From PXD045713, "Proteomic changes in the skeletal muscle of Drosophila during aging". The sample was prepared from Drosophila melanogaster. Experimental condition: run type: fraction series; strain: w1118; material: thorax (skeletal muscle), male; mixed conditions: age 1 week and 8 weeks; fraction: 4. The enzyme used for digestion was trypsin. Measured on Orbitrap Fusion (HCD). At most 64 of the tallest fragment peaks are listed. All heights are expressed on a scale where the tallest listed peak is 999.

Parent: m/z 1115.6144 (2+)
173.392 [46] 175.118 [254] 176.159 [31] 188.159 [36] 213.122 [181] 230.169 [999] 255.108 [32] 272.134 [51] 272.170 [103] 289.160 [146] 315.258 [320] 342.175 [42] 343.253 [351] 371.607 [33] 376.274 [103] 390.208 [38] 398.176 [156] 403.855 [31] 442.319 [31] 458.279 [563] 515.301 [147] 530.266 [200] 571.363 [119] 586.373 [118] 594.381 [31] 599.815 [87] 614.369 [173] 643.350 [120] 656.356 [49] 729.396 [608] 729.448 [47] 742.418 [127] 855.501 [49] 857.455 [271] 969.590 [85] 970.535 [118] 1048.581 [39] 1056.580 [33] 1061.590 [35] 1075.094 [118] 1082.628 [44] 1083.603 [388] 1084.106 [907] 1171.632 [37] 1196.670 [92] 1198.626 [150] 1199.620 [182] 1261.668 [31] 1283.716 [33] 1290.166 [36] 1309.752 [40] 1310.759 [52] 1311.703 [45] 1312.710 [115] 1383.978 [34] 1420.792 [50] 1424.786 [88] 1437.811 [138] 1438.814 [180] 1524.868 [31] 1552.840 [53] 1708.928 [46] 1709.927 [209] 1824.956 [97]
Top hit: (+229.16)-IDGVDQLNNILVIGM(+15.99)TNR (0.90)
Precursor error: +6.8 ppm | Backbone bonds with an ion: 13 of 17 | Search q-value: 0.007 | Protein: Vesicle-fusing ATPase 1 (comt, P46461) | Organism: Drosophila melanogaster
Assignments:
175.12,y1+
230.17,whole tag
272.13,y2-NH3+
289.16,y2+
315.26,a1+
342.18,int LNN
343.25,b1+
390.21,y3+
458.28,b2+
515.30,b3+
530.27,y5-CH4SO+
586.37,a4+
614.37,b4+
643.35,y6-CH4SO+
729.40,b5+
742.42,y7-CH4SO+
855.50,y8-CH4SO+
857.46,b6+
970.54,b7+
1082.63,y10-CH4SO+
1083.60,precursor-CH4SO++
1084.11,precursor-CH4SO++ isotope
1196.67,y11-CH4SO+
1198.63,b9+
1199.62,b9+ isotope
1283.72,a10+
1309.75,y12-CH4SO+
1310.76,y12-CH4SO+ isotope
1311.70,b10+
1424.79,b11+
1437.81,y13-CH4SO+
1438.81,y13-CH4SO+ isotope
1552.84,y14-CH4SO+
1708.93,y16-CH4SO+